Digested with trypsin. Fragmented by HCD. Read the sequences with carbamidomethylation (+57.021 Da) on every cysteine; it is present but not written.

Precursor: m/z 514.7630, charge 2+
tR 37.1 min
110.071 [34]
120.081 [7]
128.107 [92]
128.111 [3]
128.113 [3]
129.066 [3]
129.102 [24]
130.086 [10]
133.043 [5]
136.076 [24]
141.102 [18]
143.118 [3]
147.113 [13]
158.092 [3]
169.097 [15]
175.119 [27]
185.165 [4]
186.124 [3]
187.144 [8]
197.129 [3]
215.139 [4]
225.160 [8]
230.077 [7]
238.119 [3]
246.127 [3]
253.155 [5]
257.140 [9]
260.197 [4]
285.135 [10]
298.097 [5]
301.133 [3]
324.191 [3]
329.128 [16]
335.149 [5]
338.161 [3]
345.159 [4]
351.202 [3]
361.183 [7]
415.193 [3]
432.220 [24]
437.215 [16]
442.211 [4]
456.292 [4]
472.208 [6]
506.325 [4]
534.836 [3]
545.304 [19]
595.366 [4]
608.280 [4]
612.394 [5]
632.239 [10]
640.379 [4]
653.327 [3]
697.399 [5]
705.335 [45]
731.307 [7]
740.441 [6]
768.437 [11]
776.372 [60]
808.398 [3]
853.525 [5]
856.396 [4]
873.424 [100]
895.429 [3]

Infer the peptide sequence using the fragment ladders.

The 2+ precursor ion, m/z 514.7630, has neutral mass 1027.511 Da.

We read the y series from the C-terminus, starting from water plus a proton (19.018):
y1 175.119: +156.101 = R
y(n) 361.183: +186.064 = possibly W, or A + D, or E + G (order not shown)
y(n) 432.220: +71.037 = A
y(n) 545.304: +113.084 = L/I
y(n) 705.335: +160.031 = C(+57.02)
y(n) 776.372: +71.037 = A
y(n) 873.424: +97.052 = P
Last y -> MH+ (whole peptide): 155.09 = L/I with the terminal +42.01

Starting from a proton (1.007), the b series reads from the N-terminus:
b(n) 253.155: +252.148 = residues left unassigned
b(n) 324.191: +71.036 = A

From these steps alone: [Acetyl]-LPACLA{186.064}R. L is written for L/I.

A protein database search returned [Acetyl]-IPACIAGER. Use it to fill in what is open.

186.064 Da is GE, whose residues add up to 186.064.
Peptide mass: 1027.512 Da (calculated).

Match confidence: near certain
Fragment ions: 128.107 -> a1, 129.066 -> int(AG), 133.043 -> imm C(cam), 141.102 -> int(PA-CO), 158.092 -> y1-NH3, 169.097 -> int(PA), 175.119 -> y1, 225.160 -> a2, 253.155 -> b2, 324.191 -> b3, 329.128 -> int(PAC), 345.159 -> int(ACI), 361.183 -> y3, 415.193 -> y4-NH3, 432.220 -> y4, 437.215 -> y8²⁺, 442.211 -> int(PACI), 545.304 -> y5, 705.335 -> y6, 776.372 -> y7, 856.396 -> y8-NH3, 873.424 -> y8